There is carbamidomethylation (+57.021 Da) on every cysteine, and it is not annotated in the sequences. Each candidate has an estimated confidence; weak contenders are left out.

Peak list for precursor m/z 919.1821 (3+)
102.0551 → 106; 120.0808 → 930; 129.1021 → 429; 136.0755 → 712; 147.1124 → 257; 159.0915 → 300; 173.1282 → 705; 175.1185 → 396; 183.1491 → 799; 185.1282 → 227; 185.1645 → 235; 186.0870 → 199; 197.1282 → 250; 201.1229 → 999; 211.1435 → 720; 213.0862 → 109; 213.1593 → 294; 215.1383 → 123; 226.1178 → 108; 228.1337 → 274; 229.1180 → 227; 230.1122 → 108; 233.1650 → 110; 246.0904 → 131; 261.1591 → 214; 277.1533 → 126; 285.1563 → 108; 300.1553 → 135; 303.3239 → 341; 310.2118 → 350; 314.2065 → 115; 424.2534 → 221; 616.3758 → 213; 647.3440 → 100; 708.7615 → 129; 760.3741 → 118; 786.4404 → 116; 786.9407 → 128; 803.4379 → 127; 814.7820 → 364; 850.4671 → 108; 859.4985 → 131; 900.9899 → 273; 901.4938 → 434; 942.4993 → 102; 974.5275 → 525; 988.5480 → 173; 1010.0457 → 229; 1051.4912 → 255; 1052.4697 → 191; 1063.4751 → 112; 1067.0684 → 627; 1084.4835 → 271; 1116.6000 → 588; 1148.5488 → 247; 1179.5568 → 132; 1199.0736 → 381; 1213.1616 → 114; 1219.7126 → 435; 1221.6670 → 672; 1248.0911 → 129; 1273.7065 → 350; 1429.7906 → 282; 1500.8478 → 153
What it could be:
1. SLLPIVNAFTQAAGVSVVEKDISLAGR [high, 99%]
Modified residues: none
Formula: C123H207N33O38
Monoisotopic mass: 2754.5280 Da
Explained intensity: 67%
Backbone bonds with an ion: 16 of 26
Measured neutral mass: 2754.524 Da
Assigned peaks: 175.1185 = y1 | 616.3758 = y6 | 859.4985 = y8 | 988.5480 = y9 | 1273.7065 = y12 | 1429.7906 = y14 | 1500.8478 = y15 | 786.4404 = y16++ | 850.4671 = y17++ | 900.9899 = y18++ | 974.5275 = y19++ | 1010.0457 = y20++ | 1067.0684 = y21++ | 1116.6000 = y22++ | 1221.6670 = y24++ | 814.7820 = y24+++ | 201.1229 = b2 | 314.2065 = b3 | 1213.1616 = y24-NH3++ | 173.1282 = a2 | 183.1491 = LP-CO internal | 185.1282 = LA internal | 185.1645 = IV-CO internal | 186.0870 = NA internal | 211.1435 = LP internal | 213.1593 = IV internal | 228.1337 = AGV internal | 229.1180 = VE internal | 230.1122 = TQ internal | 285.1563 = VNA internal | 310.2118 = PIV internal | 424.2534 = PIVN internal | 102.0551 = imm. E | 120.0808 = imm. F | 786.9407 = y16++ isotope | 901.4938 = y18++ isotope

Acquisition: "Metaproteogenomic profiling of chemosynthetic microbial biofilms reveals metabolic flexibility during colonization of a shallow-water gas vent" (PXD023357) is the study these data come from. Sample conditions: organism: microbial mat metagenome (Epsilon- and Gammaproteobacteria); material: filamentous microbial biofilm; setting: shallow-water marine gas vent, about 3 m depth; extract: total protein, Laemmli buffer and urea, in-gel trypsin digest; method: label-free nanoLC-MS/MS, C18, Q Exactive HF, data-dependent acquisition. The protease used was trypsin.